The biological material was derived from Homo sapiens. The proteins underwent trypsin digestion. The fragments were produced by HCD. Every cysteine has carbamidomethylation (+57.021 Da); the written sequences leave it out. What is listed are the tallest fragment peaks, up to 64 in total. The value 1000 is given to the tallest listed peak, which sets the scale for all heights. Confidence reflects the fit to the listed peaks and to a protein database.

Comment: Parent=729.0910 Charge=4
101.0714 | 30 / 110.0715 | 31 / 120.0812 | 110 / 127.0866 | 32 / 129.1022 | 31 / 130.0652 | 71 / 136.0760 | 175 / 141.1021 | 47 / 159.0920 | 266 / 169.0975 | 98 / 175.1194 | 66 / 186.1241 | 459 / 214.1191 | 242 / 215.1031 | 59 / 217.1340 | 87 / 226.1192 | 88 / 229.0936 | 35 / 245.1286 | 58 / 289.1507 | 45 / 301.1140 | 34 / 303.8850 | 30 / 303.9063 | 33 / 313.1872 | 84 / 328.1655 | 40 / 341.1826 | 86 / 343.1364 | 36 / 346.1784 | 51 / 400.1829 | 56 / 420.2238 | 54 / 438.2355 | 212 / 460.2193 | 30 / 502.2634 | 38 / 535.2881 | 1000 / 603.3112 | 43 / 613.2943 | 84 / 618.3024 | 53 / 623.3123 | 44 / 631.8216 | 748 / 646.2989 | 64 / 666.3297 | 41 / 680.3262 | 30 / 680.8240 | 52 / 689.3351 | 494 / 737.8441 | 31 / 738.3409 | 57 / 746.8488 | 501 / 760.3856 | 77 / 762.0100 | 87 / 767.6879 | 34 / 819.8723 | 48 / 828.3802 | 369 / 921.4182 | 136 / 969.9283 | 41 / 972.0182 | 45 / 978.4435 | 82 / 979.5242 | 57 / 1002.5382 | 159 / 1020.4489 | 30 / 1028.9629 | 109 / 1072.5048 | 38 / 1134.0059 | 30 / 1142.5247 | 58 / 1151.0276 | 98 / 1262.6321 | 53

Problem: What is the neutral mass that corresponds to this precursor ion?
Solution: Neutral mass: 2912.335 Da; formula: (m/z − 1.00728) × 4.

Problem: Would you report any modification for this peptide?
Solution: Yes, specifically deamidation on N14.

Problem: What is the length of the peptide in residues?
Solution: 26 residues.

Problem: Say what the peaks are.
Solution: 175.12 is y(1), 603.31 is y(11)++, 1262.63 is y(12), 631.82 is y(12)++, 689.34 is y(13)++, 746.85 is y(14)++, 828.38 is y(15)++, 921.42 is y(16)++, 978.44 is y(17)++, 1028.96 is y(18)++, 1151.03 is y(20)++, 767.69 is y(20)+++, 214.12 is b(2), 313.19 is b(3), 613.29 is b(6), 1072.50 is b(10), 760.39 is y(7)-NH3, 623.31 is y(12)-NH3++, 680.33 is y(13)-H2O++, 680.82 is y(13)-NH3++, 737.84 is y(14)-H2O++, 738.34 is y(14)-NH3++, 819.87 is y(15)-NH3++, 969.93 is y(17)-NH3++, 1020.45 is y(18)-NH3++, 186.12 is a(2), 215.10 is internal VD, 217.13 is internal PF-CO, 226.12 is internal QP, 245.13 is internal PF, 301.11 is internal DGQ, 328.17 is internal PFT-H2O, 346.18 is internal PFT, 400.18 is internal VDGQ, 460.22 is internal PFTN, 646.30 is internal PFTNW, 101.07 is immonium Q, 120.08 is immonium F, 136.08 is immonium Y, 159.09 is immonium W

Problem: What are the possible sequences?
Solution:
1. NVVDGQPFTNWYDN[Deamidated]GSNQVAFGRGNR (99%)

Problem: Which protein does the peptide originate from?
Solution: Pancreatic alpha-amylase (AMY2A, P04746), residues 414 to 439; it is shared, with other genes numbering 4.

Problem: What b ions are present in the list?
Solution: b2, b3, b6 and b10.